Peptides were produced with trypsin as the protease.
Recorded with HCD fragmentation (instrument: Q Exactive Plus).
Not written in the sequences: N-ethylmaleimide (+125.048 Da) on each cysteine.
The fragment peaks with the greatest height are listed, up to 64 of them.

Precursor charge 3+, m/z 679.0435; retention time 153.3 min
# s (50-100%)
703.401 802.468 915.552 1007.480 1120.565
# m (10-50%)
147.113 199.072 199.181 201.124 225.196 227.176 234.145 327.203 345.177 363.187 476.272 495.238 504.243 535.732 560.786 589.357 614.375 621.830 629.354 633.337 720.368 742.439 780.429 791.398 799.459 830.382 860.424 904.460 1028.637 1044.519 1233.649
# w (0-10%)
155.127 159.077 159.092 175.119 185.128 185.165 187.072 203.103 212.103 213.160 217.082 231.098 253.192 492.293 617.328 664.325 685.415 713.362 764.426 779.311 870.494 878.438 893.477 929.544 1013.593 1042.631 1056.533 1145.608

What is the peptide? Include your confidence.
* TRDFLSASELLVNLLESK	confident, 98%

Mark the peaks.
| m/z | ion |
|---|---|
| 802.468 | y7+ |
| 1007.480 | b9+ |
| 915.552 | y8+ |
| 703.401 | y6+ |
| 1120.565 | b10+ |
| 199.181 | int. LL-CO |
| 363.187 | y3+ |
| 234.145 | y2+ |
| 345.177 | y3-H2O+ |
| 495.238 | b9-H2O++ |
| 227.176 | int. LL |
| 1028.637 | y9+ |
| 476.272 | y4+ |
| 147.113 | y1+ |
| 860.424 | b8-H2O+ |
| 589.357 | y5+ |
| 633.337 | b5+ |
| 1233.649 | b11+ |
| 720.368 | b6+ |
| 560.786 | b10++ |
| 504.243 | b9++ |
| 199.072 | int. SE-H2O |
| 780.429 | b14++ |
| 327.203 | int. LVN |
| 201.124 | int. LS |
| 878.438 | b8+ |
| 217.082 | int. SE |
| 185.165 | int. LV-CO |
| 617.328 | b11++ |
| 159.077 | int. SA |
| 213.160 | int. LV |
Likely interfering peptide: CQHANVLMSALLHFVAR, charge 3, m/z 679.02; its peaks: y1+ 175.119, y4+ 492.293, y5+ 629.354, y6+ 742.439, y9+ 1013.593